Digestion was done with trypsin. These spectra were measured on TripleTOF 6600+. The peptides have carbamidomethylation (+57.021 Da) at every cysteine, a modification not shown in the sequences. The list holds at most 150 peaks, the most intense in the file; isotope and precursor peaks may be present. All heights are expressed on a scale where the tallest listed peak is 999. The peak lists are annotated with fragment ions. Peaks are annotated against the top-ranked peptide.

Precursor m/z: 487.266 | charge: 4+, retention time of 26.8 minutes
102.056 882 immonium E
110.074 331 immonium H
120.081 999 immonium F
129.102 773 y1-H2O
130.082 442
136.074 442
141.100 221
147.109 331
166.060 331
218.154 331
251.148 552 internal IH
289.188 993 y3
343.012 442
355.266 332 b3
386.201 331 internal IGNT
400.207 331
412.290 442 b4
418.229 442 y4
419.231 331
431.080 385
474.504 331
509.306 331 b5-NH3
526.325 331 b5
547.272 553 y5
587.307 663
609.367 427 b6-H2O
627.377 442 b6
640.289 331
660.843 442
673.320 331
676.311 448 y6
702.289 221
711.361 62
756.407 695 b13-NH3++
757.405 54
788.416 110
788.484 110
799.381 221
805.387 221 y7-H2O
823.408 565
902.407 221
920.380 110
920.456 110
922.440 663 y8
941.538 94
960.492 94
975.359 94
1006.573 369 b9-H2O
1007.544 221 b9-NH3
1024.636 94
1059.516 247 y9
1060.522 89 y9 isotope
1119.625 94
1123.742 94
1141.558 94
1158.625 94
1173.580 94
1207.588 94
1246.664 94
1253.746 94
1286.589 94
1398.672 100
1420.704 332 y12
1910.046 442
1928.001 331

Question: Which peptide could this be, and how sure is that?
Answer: KIIGNTFIHVFEEEAAK
Confidence: 0.99
Also possible: n/a

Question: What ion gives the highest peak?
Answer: The ion observed at m/z 120.081 is immonium F. It represents the immonium ion of phenylalanine.

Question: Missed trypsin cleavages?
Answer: 1 left uncut: after K1.

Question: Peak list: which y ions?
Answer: y3, y4, y5, y6, y8, y9 and y12.